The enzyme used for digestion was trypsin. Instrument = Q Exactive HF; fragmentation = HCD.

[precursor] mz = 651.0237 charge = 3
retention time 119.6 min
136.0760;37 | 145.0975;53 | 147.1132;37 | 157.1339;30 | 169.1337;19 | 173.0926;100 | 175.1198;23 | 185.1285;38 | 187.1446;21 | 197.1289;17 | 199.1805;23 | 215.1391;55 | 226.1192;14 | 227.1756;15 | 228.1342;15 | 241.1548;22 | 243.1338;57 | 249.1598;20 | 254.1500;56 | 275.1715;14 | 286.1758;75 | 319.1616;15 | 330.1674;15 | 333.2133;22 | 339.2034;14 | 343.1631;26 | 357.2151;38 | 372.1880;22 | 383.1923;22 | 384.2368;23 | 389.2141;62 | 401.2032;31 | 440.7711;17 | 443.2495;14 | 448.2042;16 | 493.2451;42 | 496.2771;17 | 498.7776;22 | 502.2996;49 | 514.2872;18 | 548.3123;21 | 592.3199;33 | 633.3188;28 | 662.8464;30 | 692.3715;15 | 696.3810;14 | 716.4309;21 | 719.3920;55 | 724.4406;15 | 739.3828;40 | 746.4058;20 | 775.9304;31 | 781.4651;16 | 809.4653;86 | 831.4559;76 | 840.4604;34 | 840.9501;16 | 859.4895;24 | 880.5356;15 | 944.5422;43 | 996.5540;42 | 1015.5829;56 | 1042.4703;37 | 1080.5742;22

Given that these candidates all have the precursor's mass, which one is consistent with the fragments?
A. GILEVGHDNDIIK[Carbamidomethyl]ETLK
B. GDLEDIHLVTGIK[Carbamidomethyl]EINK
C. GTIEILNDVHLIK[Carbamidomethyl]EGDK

C.

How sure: strong
Annotated peaks:
147.1132	y1 +K
319.1616	y3 +GD
448.2042	y4 +E
633.3188	y5 +K[Carbamidomethyl]
746.4058	y6 +I
859.4895	y7 +L
996.5540	y8 +H
498.7776	y8^2
548.3123	y9^2 +V
662.8464	y11^2 +ND
719.3920	y12^2 +L
775.9304	y13^2 +I
840.4604	y14^2 +E
401.2032	b4
514.2872	b5 +I
254.1500	b3-H2O
383.1923	b4-H2O
496.2771	b5-H2O
343.1631	internal LND
372.1880	internal K[Carbamidomethyl]EG